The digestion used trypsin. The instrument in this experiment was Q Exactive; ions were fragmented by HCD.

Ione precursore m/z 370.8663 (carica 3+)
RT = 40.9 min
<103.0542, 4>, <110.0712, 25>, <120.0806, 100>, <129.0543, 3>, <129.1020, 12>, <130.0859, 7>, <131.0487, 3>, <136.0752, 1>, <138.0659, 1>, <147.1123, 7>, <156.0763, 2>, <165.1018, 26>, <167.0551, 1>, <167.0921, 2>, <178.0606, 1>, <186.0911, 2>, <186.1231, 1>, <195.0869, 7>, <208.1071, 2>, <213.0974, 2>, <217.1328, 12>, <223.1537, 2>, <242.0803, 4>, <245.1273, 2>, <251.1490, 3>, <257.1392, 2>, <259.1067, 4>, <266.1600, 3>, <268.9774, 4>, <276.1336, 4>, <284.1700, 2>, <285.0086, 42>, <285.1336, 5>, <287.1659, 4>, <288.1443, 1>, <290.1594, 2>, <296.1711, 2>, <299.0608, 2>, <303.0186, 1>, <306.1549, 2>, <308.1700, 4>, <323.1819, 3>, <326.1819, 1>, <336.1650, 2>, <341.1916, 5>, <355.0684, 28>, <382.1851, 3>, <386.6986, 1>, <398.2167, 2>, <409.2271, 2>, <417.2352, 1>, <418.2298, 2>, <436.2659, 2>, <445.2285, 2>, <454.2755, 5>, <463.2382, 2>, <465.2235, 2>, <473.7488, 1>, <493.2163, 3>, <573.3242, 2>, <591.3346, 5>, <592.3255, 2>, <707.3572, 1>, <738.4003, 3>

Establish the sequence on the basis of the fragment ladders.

The precursor ion at m/z 370.8663 carries charge 3+, so its neutral mass is 1109.577 Da.

y series (read from the C-terminus; start 19.018, water plus a proton):
y1 147.1123: +128.0945 = K
y2 284.1700: +137.0577 = H
y3 341.1916: +57.0216 = G
y4 454.2755: +113.0839 = L/I
y5 591.3346: +137.0591 = H
y6 738.4003: +147.0657 = F
From the final y ion to the full peptide (MH+): 372.18 = unidentified residues

Partial sequence: [372.18]FHLGHK. Leu and Ile weigh the same, so both are written L.

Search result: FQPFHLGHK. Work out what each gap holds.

Gap 372.18 -> FQP (372.180)
Whole peptide: calculated 1109.577 Da, measured 1109.577.

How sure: almost certain
Identified fragments: F immonium = 120.0806, H immonium = 110.0712, internal PF-CO = 217.1328, y1-H2O = 129.1020, internal GH = 195.0869, y1-NH3 = 130.0859, y1 = 147.1123, y3 = 341.1916, y4 = 454.2755, y5 = 591.3346, internal FH = 285.1336, b2-NH3 = 259.1067, internal HLG = 308.1700, b2 = 276.1336, y2-H2O = 266.1600, internal HL = 251.1490, internal PFH = 382.1851, y6 = 738.4003, y3-H2O = 323.1819, internal GH-CO = 167.0921, y5 2+ = 296.1711, internal FH-CO = 257.1392, y7 2+ = 418.2298, y4-H2O = 436.2659, internal HL-CO = 223.1537, internal HLGH = 445.2285, y2 = 284.1700, internal PF = 245.1273, internal FHL = 398.2167, y8-NH3 2+ = 473.7488